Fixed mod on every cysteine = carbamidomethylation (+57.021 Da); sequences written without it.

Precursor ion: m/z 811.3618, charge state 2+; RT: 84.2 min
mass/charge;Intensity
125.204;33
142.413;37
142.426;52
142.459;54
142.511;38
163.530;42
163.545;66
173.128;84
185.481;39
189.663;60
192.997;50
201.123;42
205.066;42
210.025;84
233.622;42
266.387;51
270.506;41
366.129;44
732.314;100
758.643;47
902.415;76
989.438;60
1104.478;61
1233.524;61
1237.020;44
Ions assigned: y5+ (732.314) | y7+ +AV (902.415) | y8+ +S (989.438) | y9+ +D (1104.478) | y10+ +E (1233.524) | b2+ +SL (201.123) | a2+ (173.128)
Hits:
* SLTSEDSAVYYCAR: 90%
Monoisotopic mass: 1620.7090 Da | Error: +0.0 ppm | Explained intensity: 36% | Bond coverage: 6 of 13 | Neutral mass: 1620.709 Da | Stretches of unproven order: S1-L2, T3-S4, A8-V9, Y10-R14

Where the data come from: Proteins were digested with trypsin. Mass spectrometer Orbitrap Fusion, fragmentation HCD.